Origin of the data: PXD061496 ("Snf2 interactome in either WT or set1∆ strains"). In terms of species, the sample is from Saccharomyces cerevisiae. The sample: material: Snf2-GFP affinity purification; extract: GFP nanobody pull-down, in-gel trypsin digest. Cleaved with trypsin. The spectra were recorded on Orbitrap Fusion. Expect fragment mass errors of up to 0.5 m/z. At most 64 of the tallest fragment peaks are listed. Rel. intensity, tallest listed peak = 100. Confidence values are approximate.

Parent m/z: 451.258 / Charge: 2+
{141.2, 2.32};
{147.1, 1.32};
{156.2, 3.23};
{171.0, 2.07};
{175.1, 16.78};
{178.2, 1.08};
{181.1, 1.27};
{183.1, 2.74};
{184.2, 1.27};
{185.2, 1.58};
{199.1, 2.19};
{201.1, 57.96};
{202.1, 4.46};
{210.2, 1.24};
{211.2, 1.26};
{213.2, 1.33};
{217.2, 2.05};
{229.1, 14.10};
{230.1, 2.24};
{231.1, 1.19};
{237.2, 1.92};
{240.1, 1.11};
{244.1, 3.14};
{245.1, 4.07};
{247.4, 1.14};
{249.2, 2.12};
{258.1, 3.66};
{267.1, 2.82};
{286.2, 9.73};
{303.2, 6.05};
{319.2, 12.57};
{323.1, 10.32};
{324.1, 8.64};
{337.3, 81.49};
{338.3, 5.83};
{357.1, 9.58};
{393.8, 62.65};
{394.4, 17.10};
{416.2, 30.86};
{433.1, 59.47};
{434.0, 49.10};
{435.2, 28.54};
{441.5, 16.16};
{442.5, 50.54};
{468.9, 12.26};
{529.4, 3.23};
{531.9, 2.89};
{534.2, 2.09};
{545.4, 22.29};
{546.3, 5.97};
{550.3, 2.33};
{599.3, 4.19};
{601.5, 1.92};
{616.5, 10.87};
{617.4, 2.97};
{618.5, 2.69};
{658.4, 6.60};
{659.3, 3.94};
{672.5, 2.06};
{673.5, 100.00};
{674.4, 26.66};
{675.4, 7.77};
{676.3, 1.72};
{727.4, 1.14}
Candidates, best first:
1. DIGAELKR, 99%
Intensity explained: 62%
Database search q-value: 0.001
Source protein: Transcription regulatory protein SNF2 (SNF2, P22082)
Observed mass: 900.501 Da
Annotated peaks:
{141.2, 2.32} "?";
{147.1, 1.32} "?";
{156.2, 3.23} "?";
{171.0, 2.07} "?";
{175.1, 16.78} "y1";
{178.2, 1.08} "?";
{181.1, 1.27} "?";
{183.1, 2.74} "?";
{184.2, 1.27} "?";
{185.2, 1.58} "?";
{199.1, 2.19} "?";
{201.1, 57.96} "a2";
{202.1, 4.46} "?";
{210.2, 1.24} "?";
{211.2, 1.26} "?";
{213.2, 1.33} "?";
{217.2, 2.05} "?";
{229.1, 14.10} "b2";
{230.1, 2.24} "?";
{231.1, 1.19} "?";
{237.2, 1.92} "?";
{240.1, 1.11} "?";
{244.1, 3.14} "?";
{245.1, 4.07} "?";
{247.4, 1.14} "?";
{249.2, 2.12} "?";
{258.1, 3.66} "a3";
{267.1, 2.82} "?";
{286.2, 9.73} "b3";
{303.2, 6.05} "y2";
{319.2, 12.57} "?";
{323.1, 10.32} "?";
{324.1, 8.64} "?";
{337.3, 81.49} "y6++";
{338.3, 5.83} "?";
{357.1, 9.58} "b4";
{393.8, 62.65} "y7++";
{394.4, 17.10} "?";
{416.2, 30.86} "y3";
{433.1, 59.47} "?";
{434.0, 49.10} "?";
{435.2, 28.54} "?";
{441.5, 16.16} "?";
{442.5, 50.54} "precursor-H2O++";
{468.9, 12.26} "?";
{529.4, 3.23} "?";
{531.9, 2.89} "?";
{534.2, 2.09} "?";
{545.4, 22.29} "y4";
{546.3, 5.97} "y4 13C";
{550.3, 2.33} "?";
{599.3, 4.19} "?";
{601.5, 1.92} "?";
{616.5, 10.87} "y5";
{617.4, 2.97} "y5 13C";
{618.5, 2.69} "?";
{658.4, 6.60} "?";
{659.3, 3.94} "?";
{672.5, 2.06} "?";
{673.5, 100.00} "y6";
{674.4, 26.66} "y6 13C";
{675.4, 7.77} "?";
{676.3, 1.72} "?";
{727.4, 1.14} "b7"